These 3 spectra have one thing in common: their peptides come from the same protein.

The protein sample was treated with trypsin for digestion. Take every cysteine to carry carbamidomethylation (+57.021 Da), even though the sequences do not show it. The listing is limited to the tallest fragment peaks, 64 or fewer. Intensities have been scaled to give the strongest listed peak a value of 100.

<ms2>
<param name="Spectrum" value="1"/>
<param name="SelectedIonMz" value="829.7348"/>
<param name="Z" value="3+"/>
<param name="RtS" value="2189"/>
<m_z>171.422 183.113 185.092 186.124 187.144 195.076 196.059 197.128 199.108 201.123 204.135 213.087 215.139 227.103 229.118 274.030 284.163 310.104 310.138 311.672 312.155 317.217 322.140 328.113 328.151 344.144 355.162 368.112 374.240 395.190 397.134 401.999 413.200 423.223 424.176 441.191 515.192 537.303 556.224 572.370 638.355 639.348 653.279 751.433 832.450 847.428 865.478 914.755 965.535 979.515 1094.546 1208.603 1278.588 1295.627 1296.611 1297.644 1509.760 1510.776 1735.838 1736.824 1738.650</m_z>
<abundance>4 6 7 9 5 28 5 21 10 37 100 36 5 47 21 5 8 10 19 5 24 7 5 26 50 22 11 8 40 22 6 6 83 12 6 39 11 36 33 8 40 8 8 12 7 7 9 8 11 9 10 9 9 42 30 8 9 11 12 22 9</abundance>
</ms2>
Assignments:
mz,ion
204.135,y2 +GK
317.217,y3 +I
374.240,y4 +G
537.303,y5 +Y
638.355,y6 +T
751.433,y7 +L
865.478,y8 +N
979.515,y9 +N
1208.603,y11 +DN
1295.627,y12 +S
1509.760,y14 +TL
1735.838,y16 +PE
213.087,b2 +[-17.0265]-QT
328.113,b3 +D
441.191,b4 +I
556.224,b5 +D
653.279,b6 +P
186.124,y2-H2O
1278.588,y12-NH3
195.076,b2-H2O
196.059,b2-NH3
310.104,b3-H2O
424.176,b4-NH3
185.092,a2
413.200,a4
183.113,internal-LS-H2O
187.144,internal-TL-CO
197.128,internal-PV
199.108,internal-PE-CO
201.123,internal-LS
215.139,internal-TL
227.103,internal-PE
229.118,internal-DI
310.138,internal-PET-H2O
312.155,internal-DPV
322.140,internal-TYG
328.151,internal-PET
344.144,internal-DID
423.223,internal-PVPE
639.348,y6 iso1
1296.611,y12 iso1
1510.776,y14 iso1
1736.824,y16 iso1
ID: [-17.0265]-QTDIDPVPETLSDNNNLTYGIGK, secure, 99%

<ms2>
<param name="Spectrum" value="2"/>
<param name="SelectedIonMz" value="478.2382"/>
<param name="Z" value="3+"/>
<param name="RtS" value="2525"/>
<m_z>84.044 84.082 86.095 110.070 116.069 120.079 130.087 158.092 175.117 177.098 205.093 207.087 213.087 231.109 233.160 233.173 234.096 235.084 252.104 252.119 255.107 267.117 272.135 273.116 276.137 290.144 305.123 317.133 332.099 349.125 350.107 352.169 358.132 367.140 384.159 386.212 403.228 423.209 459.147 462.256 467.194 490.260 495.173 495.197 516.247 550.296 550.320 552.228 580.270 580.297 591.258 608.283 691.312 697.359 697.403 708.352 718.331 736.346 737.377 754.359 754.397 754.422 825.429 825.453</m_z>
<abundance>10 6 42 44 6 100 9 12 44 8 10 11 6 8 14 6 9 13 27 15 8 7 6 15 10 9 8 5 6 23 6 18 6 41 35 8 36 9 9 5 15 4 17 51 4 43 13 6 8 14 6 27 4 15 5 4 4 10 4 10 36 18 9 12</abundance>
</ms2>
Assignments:
mz,ion
175.117,y1 +R
290.144,y2 +D
403.228,y3 +I
550.296,y4 +F
697.359,y5 +F
754.397,y6 +G
825.429,y7 +A
252.104,b2 +HN
367.140,b3 +D
495.197,b4 +Q
608.283,b5 +I
736.346,b7 +AG
158.092,y1-NH3
272.135,y2-H2O
273.116,y2-NH3
386.212,y3-NH3
737.377,y6-NH3
234.096,b2-H2O
235.084,b2-NH3
349.125,b3-H2O
350.107,b3-NH3
591.258,b5-NH3
718.331,b7-H2O
467.194,a4
708.352,a7
276.137,internal-AGF
352.169,internal-GFF
358.132,internal-NDQ
423.209,internal-AGFF
84.044,immonium Q-NH3
86.095,immonium L/I
110.070,immonium H
120.079,immonium F
ID: HNDQIAGFFIDR, secure, 99%

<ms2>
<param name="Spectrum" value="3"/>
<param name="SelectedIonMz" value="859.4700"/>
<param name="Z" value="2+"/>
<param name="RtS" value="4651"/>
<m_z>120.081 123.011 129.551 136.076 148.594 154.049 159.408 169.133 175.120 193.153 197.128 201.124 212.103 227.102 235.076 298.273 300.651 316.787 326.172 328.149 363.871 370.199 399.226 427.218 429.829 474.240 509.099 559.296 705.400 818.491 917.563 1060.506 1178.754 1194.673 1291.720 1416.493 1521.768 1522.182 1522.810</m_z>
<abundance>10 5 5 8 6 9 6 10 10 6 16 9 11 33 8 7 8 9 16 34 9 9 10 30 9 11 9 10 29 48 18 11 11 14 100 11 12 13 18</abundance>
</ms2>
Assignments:
mz,ion
175.120,y1 +R
705.400,y6
818.491,y7 +L
917.563,y8 +V
1194.673,y10 +NY
1291.720,y11 +P
197.128,b2 +VP
326.172,b3 +E
427.218,b4 +T
169.133,a2
399.226,a4
212.103,internal-PN
227.102,internal-PE
328.149,internal-PET
474.240,internal-PNYV
120.081,immonium F
136.076,immonium Y
ID: VPETPNYVLGVFNLR, secure, 99%

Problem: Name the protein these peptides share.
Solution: Chemotaxis protein CheW (cheW, O25152, Helicobacter pylori).

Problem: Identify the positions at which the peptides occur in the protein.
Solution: VPETPNYVLGVFNLR (59-73), HNDQIAGFFIDR (104-115), QTDIDPVPETLSDNNNLTYGIGK (124-146).

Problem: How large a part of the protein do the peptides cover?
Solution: 50 out of 165 residues (30%).